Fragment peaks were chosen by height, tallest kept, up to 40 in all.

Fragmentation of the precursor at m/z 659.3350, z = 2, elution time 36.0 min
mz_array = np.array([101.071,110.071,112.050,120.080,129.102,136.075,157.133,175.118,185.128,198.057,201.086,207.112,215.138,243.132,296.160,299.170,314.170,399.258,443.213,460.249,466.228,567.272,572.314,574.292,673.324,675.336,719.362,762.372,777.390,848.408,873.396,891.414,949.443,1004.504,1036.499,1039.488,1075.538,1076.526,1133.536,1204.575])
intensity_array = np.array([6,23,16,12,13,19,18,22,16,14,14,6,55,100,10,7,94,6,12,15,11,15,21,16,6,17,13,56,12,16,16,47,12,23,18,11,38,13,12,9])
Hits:
  IEALESTNKGGQA	confident
Formula: C54H92N16O22
Share of listed intensity explained: 65%
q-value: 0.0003
From protein: KfrA N-terminal DNA-binding domain-containing protein (VC_0882, Q9KTM0)
Residues the ladder does not order: K9-A13
Peak annotations: 101.071 (imm(Q)); 157.133 (int AL-CO); 185.128 (int AL); 201.086 (y2-NH3+); 215.138 (a2+); 243.132 (b2+); 296.160 (b3-H2O+); 314.170 (b3+); 443.213 (int EALE); 460.249 (y5+); 574.292 (y6+); 675.336 (y7+); 762.372 (y8+); 873.396 (y9-H2O+); 891.414 (y9+); 1004.504 (y10+); 1075.538 (y11+); 1204.575 (y12+)

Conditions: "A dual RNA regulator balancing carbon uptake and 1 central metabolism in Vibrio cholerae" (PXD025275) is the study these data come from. The sample was sourced from Vibrio cholerae O1 biovar El Tor str. N16961. Anti-FLAG co-immunoprecipitation from mid-log LB cultures; SP3 cleanup, reduction, alkylation, trypsin digestion; nanoLC on Acclaim PepMap C18 (50 cm) coupled to Q Exactive Plus; Proteome Discoverer SequestHT search. Sample details: material: cell lysate immunoprecipitate; genotype: wild type with empty vector control; treatment: anti-FLAG pull-down; medium: LB; time: mid-log phase. Digestion of the proteins employed trypsin. Instrument: Q Exactive Plus (fragmentation by HCD).